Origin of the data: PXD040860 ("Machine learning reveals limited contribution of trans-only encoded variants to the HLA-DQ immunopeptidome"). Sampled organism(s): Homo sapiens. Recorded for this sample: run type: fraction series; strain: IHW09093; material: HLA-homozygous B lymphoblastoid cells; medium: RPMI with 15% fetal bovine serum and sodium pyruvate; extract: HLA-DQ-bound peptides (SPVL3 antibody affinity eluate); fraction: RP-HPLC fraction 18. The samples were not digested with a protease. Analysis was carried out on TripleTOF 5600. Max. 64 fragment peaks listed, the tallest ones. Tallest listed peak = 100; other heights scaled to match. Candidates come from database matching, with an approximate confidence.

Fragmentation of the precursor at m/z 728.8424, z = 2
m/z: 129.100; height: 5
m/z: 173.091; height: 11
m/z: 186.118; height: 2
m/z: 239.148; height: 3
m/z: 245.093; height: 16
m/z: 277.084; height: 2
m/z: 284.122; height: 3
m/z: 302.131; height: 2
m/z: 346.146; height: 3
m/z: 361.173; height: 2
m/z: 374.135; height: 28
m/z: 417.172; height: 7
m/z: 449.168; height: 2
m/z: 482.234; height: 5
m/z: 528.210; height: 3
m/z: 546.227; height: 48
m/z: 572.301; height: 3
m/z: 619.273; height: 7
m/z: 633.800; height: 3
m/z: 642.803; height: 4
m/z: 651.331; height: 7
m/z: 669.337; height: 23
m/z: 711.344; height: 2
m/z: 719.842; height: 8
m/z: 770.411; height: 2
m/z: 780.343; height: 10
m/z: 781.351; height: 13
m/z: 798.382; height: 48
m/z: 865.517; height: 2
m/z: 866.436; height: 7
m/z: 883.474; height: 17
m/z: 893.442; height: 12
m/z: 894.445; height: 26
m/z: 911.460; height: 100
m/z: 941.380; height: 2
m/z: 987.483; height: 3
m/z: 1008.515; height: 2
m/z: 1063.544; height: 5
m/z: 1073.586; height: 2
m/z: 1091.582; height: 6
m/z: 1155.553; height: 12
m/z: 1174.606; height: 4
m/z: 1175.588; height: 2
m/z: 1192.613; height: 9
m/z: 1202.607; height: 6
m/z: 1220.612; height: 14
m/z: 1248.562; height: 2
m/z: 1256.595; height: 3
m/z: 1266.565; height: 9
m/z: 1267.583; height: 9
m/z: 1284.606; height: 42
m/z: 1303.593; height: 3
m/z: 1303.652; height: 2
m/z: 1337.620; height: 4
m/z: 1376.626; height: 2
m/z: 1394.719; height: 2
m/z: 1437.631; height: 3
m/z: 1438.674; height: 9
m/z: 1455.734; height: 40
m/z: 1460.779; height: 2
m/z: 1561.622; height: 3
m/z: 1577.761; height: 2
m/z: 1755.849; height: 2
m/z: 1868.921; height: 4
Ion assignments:
ion	m/z
y2 +PG	173.091
y3 +E	302.131
y4 +M[Oxidation]	449.168
y5 +P	546.227
b6	669.337
b7 +E	798.382
b8 +I	911.460
b9 +P	1008.515
b10 +M[Oxidation]	1155.553
b11 +E	1284.606
b11++	642.803
y3-H2O	284.122
y5-CH4SO	482.234
y5-H2O	528.210
b6-H2O	651.331
b7-NH3	781.351
b8-H2O	893.442
b8-NH3	894.445
b11-CH4SO	1220.612
b11-H2O	1266.565
b11-NH3	1267.583
b11-H2O++	633.800
a8	883.474
a11	1256.595
parent-H2O++	719.842
internal PM[Oxidation]	245.093
internal M[Oxidation]E	277.084
internal PM[Oxidation]E	374.135
Candidates: {"QPRTADEIPM[Oxidation]EPG": "99%"}
Molecular formula: C60H97N17O23S
Monoisotopic mass: 1455.6664 Da
Precursor error: +2.6 ppm